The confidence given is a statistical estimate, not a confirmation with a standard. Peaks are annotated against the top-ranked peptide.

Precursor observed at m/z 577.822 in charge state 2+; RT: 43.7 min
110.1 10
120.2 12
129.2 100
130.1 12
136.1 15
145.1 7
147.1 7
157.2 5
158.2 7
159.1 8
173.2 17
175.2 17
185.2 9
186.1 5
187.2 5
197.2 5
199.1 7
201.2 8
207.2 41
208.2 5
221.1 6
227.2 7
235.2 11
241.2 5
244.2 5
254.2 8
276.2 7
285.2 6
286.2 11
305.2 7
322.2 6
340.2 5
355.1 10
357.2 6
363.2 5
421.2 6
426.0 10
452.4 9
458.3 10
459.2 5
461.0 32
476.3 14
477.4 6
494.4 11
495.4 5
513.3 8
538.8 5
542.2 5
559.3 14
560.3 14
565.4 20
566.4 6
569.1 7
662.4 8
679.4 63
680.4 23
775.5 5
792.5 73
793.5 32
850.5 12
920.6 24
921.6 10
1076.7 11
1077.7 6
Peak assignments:
175.2: y1
322.2: y2
421.2: y3
565.4: y5
679.4: y6
340.2: y6^2
792.5: y7
920.6: y8
461.0: y8^2
235.2: b2
363.2: b3
476.3: b4
157.2: y1-18
158.2: y1-17
305.2: y2-17
662.4: y6-17
775.5: y7-17
458.3: b4-18
207.2: a2
120.2: Imm-F
477.4: b4 iso1
566.4: y5 iso1
680.4: y6 iso1
793.5: y7 iso1
921.6: y8 iso1
Best hit: SFKLNGSVFR
Reliability: secure
Runners-up: nothing close
Modifications: none | Calculated monoisotopic mass: 1153.6244 Da | Backbone bonds with an ion: 7 of 9 | Source protein: Pyruvate, phosphate dikinase (Tb11.02.4150, Q385E1) | Position in protein: 508-517 | Stretches of unproven order: S1-F2, G6-S7

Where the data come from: The sample under study is from Trypanosoma brucei. Conditions of this sample: strain: procyclic form 29-13; material: mitochondrial extract; extract: streptavidin pulldown of biotinylated proteins; genotype: RESC8-TurboID, RESC14 RNAi. The protease used was trypsin. How were the spectra acquired? On Orbitrap Fusion Lumos, using HCD. Expect fragment mass errors of up to 0.5 m/z.